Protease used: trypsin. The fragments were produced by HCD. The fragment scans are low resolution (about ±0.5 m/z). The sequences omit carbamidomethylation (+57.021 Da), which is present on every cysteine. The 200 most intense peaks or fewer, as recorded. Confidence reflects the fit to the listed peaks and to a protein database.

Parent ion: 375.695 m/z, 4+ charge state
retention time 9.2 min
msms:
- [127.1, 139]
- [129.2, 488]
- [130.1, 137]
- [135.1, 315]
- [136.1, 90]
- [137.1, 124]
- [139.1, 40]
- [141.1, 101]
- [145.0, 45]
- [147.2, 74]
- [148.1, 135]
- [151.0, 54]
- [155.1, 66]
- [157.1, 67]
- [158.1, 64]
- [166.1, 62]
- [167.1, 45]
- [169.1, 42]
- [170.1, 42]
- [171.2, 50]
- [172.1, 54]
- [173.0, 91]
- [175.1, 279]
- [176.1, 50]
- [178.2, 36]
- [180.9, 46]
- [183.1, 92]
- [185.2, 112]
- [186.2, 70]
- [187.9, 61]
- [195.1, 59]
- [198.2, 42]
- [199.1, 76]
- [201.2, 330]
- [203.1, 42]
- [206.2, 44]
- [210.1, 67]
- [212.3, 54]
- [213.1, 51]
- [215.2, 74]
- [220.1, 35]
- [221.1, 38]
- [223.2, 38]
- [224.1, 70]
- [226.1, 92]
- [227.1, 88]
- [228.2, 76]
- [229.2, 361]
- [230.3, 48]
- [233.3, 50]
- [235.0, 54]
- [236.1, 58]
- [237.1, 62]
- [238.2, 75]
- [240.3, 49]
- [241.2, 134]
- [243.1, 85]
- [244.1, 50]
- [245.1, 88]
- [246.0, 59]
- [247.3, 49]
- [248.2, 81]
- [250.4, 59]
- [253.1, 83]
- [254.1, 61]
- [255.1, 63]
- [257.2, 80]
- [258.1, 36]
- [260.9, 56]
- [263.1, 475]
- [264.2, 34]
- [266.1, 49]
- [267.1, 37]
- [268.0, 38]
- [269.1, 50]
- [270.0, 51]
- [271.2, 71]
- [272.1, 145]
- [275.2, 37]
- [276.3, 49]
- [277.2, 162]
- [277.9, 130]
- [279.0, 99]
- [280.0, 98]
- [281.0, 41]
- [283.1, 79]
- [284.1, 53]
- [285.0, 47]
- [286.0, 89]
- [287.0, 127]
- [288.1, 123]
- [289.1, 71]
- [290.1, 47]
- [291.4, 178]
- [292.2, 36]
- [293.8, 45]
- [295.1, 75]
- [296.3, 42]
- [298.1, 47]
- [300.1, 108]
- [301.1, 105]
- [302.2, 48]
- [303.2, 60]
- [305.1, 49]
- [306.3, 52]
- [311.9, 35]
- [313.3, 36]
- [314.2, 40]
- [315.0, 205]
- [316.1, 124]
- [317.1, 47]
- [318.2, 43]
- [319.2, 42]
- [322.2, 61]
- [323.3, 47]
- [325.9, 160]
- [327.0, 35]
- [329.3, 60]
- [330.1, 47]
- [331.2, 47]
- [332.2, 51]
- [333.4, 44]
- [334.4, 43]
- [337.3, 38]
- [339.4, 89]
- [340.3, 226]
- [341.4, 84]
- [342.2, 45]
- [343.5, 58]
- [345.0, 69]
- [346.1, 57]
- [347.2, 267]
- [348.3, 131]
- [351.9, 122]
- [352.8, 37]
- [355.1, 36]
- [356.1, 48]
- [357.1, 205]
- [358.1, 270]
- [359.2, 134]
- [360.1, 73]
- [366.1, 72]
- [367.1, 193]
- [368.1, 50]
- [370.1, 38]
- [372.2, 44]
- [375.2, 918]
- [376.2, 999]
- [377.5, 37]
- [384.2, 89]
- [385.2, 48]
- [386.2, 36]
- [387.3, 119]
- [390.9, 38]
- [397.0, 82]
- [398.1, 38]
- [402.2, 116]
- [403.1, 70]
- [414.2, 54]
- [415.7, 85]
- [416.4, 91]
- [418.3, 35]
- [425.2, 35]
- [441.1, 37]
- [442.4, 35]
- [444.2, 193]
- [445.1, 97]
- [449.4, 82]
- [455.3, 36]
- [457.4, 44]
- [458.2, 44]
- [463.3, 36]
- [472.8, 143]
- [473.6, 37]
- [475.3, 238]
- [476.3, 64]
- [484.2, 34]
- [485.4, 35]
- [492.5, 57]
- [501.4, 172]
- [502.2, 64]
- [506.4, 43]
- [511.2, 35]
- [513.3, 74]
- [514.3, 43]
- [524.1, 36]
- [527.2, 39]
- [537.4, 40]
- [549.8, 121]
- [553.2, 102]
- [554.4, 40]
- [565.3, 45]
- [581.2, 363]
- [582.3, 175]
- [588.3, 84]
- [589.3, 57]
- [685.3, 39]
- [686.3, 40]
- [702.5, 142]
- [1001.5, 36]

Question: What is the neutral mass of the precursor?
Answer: M = (m/z − 1.00728) × 4 = 1498.751 Da.

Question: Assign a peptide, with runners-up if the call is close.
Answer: GDKTPGGGGANLKGDR (99%)

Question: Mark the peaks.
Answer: 173.0: b2; 175.1: y1; 347.2: y3; 367.1: y12+++; 402.2: b4; 444.2: y9++; 472.8: y10++; 475.3: y4; 476.3: y4 13C; 501.4: y11++; 549.8: y12++; 588.3: y5; 702.5: y6; 1001.5: y11

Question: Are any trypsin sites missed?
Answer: Total missed: 2 (after K3 and K13).

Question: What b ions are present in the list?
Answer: b2 and b4.

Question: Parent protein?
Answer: C-type natriuretic peptide (NPPC, P18104), residues 53 to 68.